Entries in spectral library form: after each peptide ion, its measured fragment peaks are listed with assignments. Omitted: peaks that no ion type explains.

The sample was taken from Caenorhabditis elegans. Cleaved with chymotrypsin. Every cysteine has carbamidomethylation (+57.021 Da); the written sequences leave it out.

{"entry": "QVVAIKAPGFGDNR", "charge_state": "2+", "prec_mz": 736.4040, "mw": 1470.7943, "moz": [175.119,200.139,210.124,228.134,242.186,272.136,289.162,309.193,310.177,327.203,380.230,398.241,474.199,481.246,493.314,665.302,693.432,710.457,745.328,762.354,815.383,833.392,944.461,961.486,1074.570,1145.608,1244.676], "rel": [4.7,35.3,10.5,31.5,4.9,6.5,48.6,11.7,30.3,16.6,18.5,19.5,5.4,4.3,5.4,6.7,6.2,5.9,7.2,100.0,5.8,66.5,7.6,74.9,33.3,43.6,35.4], "ion": ["y(1)","a(2)","b(2)-H2O","b(2)","IK internal","y(2)-NH3","y(2)","b(3)-H2O","b(3)-NH3","b(3)","b(4)-H2O","b(4)","PGFGD internal","y(9)++","b(5)-H2O","y(6)","b(7)-NH3","b(7)","y(7)-NH3","y(7)","y(8)-H2O","y(8)","y(9)-NH3","y(9)","y(10)","y(11)","y(12)"]}
Match confidence: very strong